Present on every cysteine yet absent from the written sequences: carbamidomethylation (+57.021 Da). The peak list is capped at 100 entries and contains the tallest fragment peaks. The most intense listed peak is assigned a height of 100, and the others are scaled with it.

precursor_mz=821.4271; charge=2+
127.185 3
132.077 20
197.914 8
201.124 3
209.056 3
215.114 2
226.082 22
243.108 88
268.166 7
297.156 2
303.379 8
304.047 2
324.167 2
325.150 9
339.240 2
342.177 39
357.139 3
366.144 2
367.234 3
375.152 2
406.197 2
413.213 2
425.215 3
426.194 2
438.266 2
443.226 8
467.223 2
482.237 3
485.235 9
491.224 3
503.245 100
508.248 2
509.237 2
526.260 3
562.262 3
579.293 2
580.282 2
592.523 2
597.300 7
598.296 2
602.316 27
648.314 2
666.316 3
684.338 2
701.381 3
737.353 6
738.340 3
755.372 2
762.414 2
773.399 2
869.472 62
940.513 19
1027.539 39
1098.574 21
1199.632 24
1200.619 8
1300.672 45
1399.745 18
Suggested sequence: NQVTTASAPAVVPSGDK
Reliability: confident, 99%
Alternative assignments: none close
Modified residues: none
Chemical formula: C69H116N20O26
Calculated mass: 1640.8370 Da
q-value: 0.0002
Assigned peaks: y5 = 503.245; b2 = 243.108; y9 = 869.472; y14 = 1300.672; y11 = 1027.539; b3 = 342.177; y6 = 602.316; y13 = 1199.632; b2-NH3 = 226.082; y12 = 1098.574; y10 = 940.513; y15 = 1399.745; y5-H2O = 485.235; b3-NH3 = 325.150; b4 = 443.226; b6-H2O = 597.300; internal-PAV = 268.166; b5-H2O = 526.260; b4-H2O = 425.215; internal-PSGD = 357.139; y7 = 701.381; internal-VT = 201.124; internal-PAVV = 367.234; b8-H2O = 755.372; y4 = 406.197; b4-NH3 = 426.194; b7-H2O = 684.338; a2 = 215.114; b3-H2O = 324.167

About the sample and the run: Proteolysis was carried out with trypsin. MS/MS fragmentation: HCD.